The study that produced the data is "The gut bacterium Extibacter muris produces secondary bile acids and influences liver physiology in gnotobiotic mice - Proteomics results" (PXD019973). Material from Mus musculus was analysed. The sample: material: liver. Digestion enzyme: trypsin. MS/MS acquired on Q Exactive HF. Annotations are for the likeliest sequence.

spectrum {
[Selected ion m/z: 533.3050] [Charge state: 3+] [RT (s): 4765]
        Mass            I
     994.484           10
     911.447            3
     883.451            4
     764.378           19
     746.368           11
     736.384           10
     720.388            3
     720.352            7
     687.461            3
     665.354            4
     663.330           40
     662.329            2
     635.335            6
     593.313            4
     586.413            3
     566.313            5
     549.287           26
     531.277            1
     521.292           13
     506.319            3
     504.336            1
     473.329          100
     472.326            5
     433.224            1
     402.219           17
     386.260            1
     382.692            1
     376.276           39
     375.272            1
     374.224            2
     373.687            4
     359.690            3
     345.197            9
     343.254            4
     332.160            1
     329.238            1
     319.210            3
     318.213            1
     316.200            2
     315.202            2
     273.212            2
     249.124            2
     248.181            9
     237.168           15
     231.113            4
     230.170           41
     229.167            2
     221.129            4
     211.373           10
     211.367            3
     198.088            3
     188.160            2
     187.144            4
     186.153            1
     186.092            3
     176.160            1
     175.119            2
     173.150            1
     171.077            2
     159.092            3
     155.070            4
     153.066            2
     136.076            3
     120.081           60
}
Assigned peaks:
imm(F)	120.08
TF-CO internal	221.13
cleaved tag	230.17
TF-H2O internal	231.11
y_2++	237.17
TF internal	249.12
b_1	345.20
a_2	374.22
y_1	376.28
b_2	402.22
y_2	473.33
a_3	521.29
b_3-H2O	531.28
b_3	549.29
y_3	586.41
a_4	635.34
b_4	663.33
y_4	687.46
a_5	736.38
b_5-H2O	746.37
b_5	764.38
a_6	883.45
b_6	911.45
b_7-H2O	994.48
Proposed peptide: (tmt)-DGFNTFTIPK(tmt) 0.99
Mods: a TMT 6/10/11-plex tag on the N-terminus and a TMT 6/10/11-plex tag on K10
Peptide ends: one end was not made by the enzyme
Residues whose order the peaks leave open: none